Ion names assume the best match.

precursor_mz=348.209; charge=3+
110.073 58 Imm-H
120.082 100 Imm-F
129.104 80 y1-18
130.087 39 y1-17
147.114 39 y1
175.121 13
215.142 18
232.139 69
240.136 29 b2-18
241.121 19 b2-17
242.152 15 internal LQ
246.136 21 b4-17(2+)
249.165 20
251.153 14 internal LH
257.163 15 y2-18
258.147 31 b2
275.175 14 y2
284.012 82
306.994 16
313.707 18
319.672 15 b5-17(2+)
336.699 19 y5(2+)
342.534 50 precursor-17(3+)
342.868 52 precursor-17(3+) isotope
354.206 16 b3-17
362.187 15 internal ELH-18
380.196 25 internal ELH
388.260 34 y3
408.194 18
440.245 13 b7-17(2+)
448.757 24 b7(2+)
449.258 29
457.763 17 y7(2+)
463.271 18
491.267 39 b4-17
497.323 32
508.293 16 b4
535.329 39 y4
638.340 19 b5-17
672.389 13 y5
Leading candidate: KELHFLQK
How sure: secure, 99%
Monoisotopic mass: 1041.5971 Da
Matched intensity: 72%
Bond coverage: 7 of 7
Neutral mass: 1041.605 Da

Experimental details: Organism: Homo sapiens. Digested with trypsin. The method of fragmentation was HCD.